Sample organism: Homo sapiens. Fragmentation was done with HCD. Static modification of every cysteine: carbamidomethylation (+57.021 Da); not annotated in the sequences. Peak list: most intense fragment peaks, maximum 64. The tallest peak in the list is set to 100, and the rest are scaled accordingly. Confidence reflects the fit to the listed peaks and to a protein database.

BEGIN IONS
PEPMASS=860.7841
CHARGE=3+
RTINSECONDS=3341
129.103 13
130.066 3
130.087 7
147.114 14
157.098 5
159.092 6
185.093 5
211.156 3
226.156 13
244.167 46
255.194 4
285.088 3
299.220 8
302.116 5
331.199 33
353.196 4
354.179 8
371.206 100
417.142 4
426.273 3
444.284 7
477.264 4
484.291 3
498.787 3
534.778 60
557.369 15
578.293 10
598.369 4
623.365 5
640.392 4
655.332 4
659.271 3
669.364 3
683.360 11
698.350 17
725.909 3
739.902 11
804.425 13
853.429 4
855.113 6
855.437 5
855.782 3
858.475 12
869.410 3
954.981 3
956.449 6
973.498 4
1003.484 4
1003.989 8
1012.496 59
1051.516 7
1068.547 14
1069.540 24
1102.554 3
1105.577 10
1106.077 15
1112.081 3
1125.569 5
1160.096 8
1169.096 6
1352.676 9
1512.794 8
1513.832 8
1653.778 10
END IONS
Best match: RVDIRPSEDSPLLEDWDIISPK (prob. 0.99)
Modifications: none; Formula: C114H182N30O38; Theoretical neutral mass: 2579.3231 Da; Precursor mass error: +2.8 ppm; Matched intensity: 82%; Cleavages seen: 16 of 21; Precursor neutral mass: 2579.330 Da
Peak annotations: y1-H2O = 129.103, y1-NH3 = 130.087, y1 = 147.114, y3-H2O++ = 157.098, immonium W = 159.092, int(PS) = 185.093, y2-H2O = 226.156, y2 = 244.167, int(DW) = 302.116, y3 = 331.199, b3-H2O = 353.196, b3-NH3 = 354.179, b3 = 371.206, int(DWD) = 417.142, y4-H2O = 426.273, y4 = 444.284, b8++ = 477.264, b4 = 484.291, b9++ = 534.778, y5 = 557.369, b10++ = 578.293, b5-NH3 = 623.365, b5 = 640.392, b12++ = 683.360, b13++ = 739.902, b14++ = 804.425, b15-NH3++ = 853.429, precursor-NH3+++ = 855.113, y7 = 858.475, b16++ = 954.981, y8 = 973.498, b17-H2O++ = 1003.484, b17-NH3++ = 1003.989, b17++ = 1012.496, b9-NH3 = 1051.516, b9 = 1068.547, y9 = 1102.554, y19++ = 1105.577, y19++ isotope = 1106.077, b19++ = 1125.569, b20-H2O++ = 1160.096, b20++ = 1169.096, y13 = 1512.794